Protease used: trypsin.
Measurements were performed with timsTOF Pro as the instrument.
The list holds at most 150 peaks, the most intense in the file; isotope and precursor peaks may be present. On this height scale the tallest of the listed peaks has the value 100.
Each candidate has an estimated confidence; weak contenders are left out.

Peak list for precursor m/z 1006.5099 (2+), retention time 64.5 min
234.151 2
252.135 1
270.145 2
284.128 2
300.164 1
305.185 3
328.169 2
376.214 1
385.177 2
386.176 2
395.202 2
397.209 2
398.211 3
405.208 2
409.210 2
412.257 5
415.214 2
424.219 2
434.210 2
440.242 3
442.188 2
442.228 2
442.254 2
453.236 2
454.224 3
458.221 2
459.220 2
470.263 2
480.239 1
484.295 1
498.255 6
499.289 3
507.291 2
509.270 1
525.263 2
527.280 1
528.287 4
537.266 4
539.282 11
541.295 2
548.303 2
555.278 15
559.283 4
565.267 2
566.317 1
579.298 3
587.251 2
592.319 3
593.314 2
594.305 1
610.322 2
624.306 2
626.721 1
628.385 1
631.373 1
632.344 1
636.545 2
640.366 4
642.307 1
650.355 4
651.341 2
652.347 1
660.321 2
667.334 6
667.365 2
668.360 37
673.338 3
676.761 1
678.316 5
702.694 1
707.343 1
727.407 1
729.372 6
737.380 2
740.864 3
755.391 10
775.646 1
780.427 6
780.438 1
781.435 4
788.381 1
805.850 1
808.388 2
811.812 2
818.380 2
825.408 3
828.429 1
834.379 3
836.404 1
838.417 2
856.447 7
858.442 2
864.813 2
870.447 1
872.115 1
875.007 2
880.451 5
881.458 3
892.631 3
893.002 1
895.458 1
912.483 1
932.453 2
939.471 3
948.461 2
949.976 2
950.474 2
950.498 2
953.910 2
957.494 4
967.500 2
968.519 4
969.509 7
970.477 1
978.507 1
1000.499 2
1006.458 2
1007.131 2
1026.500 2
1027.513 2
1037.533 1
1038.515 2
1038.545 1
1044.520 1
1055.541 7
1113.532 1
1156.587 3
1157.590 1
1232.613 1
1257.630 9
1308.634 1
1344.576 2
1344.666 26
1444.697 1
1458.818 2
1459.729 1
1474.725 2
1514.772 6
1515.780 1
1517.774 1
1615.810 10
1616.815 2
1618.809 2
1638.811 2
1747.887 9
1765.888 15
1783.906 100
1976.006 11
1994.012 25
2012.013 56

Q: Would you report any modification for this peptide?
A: None to report.

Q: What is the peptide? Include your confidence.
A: LDPATGLSTTSSTLQYAASK [secure]

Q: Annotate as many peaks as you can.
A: PAT-H2O internal 252.135, PAT internal 270.145, y3 305.185, y4 376.214, b4 397.209, a5 470.263, b5-H2O 480.239, b5 498.255, a6 527.280, b6-H2O 537.266, y5 539.282, b6 555.278, a7 640.366, b7-H2O 650.355, y6 667.334, b7 668.360, y14++ 729.372, b8-H2O 737.380, b8 755.391, y7 780.427, y7 M+1 781.435, b9-H2O 838.417, b9 856.447, b10-H2O 939.471, y19++ 949.976, y19++ M+1 950.474, y9-H2O 950.498, b10 957.494, y9 968.519, b11-H2O 1026.500, y10-H2O 1037.533, y10-NH3 1038.515, b11 1044.520, y10 1055.541, b12-H2O 1113.532, y11 1156.587, y11 M+1 1157.590, b13 1232.613, y12 1257.630, y13 1344.666, y15 1514.772, y15 M+1 1515.780, y16 1615.810, y16 M+1 1616.815, b16-H2O 1618.809, y18-H2O 1765.888, y18 1783.906, parent 2012.013

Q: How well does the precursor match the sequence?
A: The calculated m/z is 1006.5128, so the error is -2.8 ppm.